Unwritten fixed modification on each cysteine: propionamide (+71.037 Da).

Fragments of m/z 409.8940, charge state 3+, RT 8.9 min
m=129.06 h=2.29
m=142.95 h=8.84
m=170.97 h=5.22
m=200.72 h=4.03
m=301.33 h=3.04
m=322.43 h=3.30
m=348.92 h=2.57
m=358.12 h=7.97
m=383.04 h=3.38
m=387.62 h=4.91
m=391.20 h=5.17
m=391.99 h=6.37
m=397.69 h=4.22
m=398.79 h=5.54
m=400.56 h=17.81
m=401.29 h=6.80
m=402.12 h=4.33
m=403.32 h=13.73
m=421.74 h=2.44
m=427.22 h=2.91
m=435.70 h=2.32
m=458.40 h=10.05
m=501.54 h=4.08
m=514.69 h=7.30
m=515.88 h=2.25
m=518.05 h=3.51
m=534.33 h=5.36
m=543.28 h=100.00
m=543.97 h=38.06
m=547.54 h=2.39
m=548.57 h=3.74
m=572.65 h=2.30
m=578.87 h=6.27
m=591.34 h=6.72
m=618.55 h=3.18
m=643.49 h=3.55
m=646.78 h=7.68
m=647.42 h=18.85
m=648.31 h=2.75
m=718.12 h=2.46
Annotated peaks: y(3) 358.12, y(6)++ 301.33, y(8)++ 400.56, y(9)++ 458.40, y(10)++ 514.69, y(11)++ 543.28, y(12)++ 578.87, b(2) 142.95, b(10)++ 435.70, y(1)-H2O 129.06
Peptide call: AAGIDKASGVPNK
Estimated confidence: 99%
Modified residues: none
Chemical formula: C52H90N16O18
Error: -1.4 ppm
Intensity explained: 48%
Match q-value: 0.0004
Protein: Large ribosomal subunit protein uL11 (rplK, A0A4P9CCG9)
Protein positions: 82-94

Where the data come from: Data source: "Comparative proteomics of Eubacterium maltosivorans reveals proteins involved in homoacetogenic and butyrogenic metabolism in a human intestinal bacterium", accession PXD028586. Species of origin: Eubacterium maltosivorans. Sample conditions: material: cells; time: late exponential phase. The protease here was trypsin. The instrument was LTQ Orbitrap, and the fragmentation method was CID. The fragment scans are low resolution (about ±0.5 m/z).